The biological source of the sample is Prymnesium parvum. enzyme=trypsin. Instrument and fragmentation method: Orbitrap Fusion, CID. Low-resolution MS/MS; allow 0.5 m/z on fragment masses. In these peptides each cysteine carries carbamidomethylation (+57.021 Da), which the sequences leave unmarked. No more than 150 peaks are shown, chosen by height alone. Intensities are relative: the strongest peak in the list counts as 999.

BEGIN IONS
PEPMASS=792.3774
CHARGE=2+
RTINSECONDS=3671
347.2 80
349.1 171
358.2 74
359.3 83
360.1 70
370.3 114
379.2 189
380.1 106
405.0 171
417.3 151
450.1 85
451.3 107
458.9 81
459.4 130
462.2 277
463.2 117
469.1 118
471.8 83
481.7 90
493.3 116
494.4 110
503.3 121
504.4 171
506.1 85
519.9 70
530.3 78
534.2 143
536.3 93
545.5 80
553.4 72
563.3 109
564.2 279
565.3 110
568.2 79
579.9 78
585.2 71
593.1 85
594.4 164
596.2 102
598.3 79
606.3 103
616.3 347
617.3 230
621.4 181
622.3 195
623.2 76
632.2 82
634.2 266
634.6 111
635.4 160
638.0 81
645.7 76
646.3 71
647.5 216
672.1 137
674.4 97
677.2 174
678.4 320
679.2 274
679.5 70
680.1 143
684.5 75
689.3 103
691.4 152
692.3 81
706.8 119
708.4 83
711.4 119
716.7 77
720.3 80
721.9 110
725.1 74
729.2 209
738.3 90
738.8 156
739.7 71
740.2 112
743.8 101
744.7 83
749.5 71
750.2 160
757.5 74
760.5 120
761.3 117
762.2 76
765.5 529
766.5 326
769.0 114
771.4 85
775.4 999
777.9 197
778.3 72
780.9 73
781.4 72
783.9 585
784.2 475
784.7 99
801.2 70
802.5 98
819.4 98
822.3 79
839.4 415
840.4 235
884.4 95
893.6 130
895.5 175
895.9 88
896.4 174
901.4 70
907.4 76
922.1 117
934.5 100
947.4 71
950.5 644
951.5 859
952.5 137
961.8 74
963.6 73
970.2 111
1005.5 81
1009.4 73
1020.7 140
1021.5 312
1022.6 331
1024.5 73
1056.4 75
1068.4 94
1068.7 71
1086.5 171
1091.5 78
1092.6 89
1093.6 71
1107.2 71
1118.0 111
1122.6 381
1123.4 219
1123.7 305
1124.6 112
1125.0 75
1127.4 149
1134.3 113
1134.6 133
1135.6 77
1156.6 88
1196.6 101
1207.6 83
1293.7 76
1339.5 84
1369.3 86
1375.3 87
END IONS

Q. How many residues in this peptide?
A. A total of 17 residues.

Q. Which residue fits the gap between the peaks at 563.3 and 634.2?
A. A difference of 70.9 is observed; it matches alanine (A), residue mass 71.0.

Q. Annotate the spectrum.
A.
y3: 379.2
y4: 493.3
y5: 564.2
y6: 621.4
y7: 678.4
y8: 765.5
y10: 950.5
y11: 1021.5
y12: 1122.6
b4: 349.1
b5: 462.2
b6: 563.3
b7: 634.2
b8: 691.4
b9: 819.4
b13: 1091.5
b7-18: 616.3
p-17^2+: 784.2
b5 iso1: 463.2
y5 iso1: 565.3
b8 iso1: 692.3
y8 iso1: 766.5

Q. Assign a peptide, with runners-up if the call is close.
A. GAYGITAGQSGGANGFR
P(correct): 0.99

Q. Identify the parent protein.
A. Methyltransferase type 11 domain-containing protein (AB1Y20_006823, A0AB34J1S3), residues 259 to 275.

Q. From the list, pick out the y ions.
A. y3, y4, y5, y6, y7, y8, y10, y11 and y12.

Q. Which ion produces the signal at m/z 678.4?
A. m/z 678.4 is labelled y7, which refers to the last 7 residues (GGANGFR), charge 1+.